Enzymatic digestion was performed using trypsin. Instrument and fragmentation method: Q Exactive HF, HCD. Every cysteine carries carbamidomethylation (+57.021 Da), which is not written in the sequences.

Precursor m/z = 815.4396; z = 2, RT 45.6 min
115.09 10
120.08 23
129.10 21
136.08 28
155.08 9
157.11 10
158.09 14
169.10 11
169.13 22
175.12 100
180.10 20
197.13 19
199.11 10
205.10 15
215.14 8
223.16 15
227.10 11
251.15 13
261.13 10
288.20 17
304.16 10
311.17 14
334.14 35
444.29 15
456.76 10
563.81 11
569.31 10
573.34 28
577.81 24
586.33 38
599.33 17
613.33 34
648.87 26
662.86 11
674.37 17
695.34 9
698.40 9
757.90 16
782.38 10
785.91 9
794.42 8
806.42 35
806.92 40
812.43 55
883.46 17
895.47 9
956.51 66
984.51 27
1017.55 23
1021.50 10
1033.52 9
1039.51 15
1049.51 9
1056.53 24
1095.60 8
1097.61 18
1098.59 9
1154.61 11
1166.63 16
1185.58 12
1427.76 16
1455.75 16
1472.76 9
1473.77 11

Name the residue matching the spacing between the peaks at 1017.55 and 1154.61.
That is a gap of 137.06, so it matches histidine (H) (residue mass 137.06).

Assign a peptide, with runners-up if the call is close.
FGEIARPFVHAVMR [99%]

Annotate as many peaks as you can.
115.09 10 n/a
120.08 23 imm(F)
129.10 21 n/a
136.08 28 n/a
155.08 9 n/a
157.11 10 y1-H2O
158.09 14 y1-NH3
169.10 11 n/a
169.13 22 n/a
175.12 100 y1
180.10 20 n/a
197.13 19 n/a
199.11 10 n/a
205.10 15 b2
215.14 8 n/a
223.16 15 n/a
227.10 11 n/a
251.15 13 n/a
261.13 10 n/a
288.20 17 n/a
304.16 10 n/a
311.17 14 n/a
334.14 35 b3
444.29 15 n/a
456.76 10 n/a
563.81 11 n/a
569.31 10 n/a
573.34 28 n/a
577.81 24 b10^2+
586.33 38 n/a
599.33 17 n/a
613.33 34 y5
648.87 26 y11^2+
662.86 11 b12^2+
674.37 17 b6
695.34 9 n/a
698.40 9 n/a
757.90 16 n/a
782.38 10 n/a
785.91 9 n/a
794.42 8 n/a
806.42 35 parent-H2O^2+
806.92 40 parent-NH3^2+
812.43 55 n/a
883.46 17 n/a
895.47 9 n/a
956.51 66 y8
984.51 27 n/a
1017.55 23 b9
1021.50 10 n/a
1033.52 9 n/a
1039.51 15 n/a
1049.51 9 n/a
1056.53 24 n/a
1095.60 8 y9-NH3
1097.61 18 n/a
1098.59 9 n/a
1154.61 11 b10
1166.63 16 y10-NH3
1185.58 12 n/a
1427.76 16 a13
1455.75 16 b13
1472.76 9 n/a
1473.77 11 n/a

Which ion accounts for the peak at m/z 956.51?
The annotation at m/z 956.51 is y8, which stands for the last 8 residues (PFVHAVMR), charge 1+.